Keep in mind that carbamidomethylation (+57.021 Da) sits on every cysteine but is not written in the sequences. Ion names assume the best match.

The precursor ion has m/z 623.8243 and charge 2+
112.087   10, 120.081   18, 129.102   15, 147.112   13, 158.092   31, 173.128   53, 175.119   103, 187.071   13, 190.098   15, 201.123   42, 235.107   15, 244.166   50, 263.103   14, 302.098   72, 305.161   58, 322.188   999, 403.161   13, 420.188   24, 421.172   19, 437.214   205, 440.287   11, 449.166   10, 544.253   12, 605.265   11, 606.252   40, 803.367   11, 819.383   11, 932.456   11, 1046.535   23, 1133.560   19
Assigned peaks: y1 at 147.11, y2 at 244.17, y4 at 440.29, y10 at 1046.54, y11 at 1133.56, b2 at 201.12, y1-H2O at 129.10, a2 at 173.13
Interpretation: ISSDLD(-18.01)GHPVPK (15%); alternatively ISSD(-18.01)LDGHPVPK (15%)
Neutral mass: 1245.634 Da

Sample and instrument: Species listed for the study: Homo sapiens and Mus musculus. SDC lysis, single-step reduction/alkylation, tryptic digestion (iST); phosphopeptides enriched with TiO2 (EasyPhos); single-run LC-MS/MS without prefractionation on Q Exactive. Sample details: material: pancreatic islets. For digestion, trypsin was used. The measurements used Q Exactive as the mass spectrometer and HCD for fragmentation.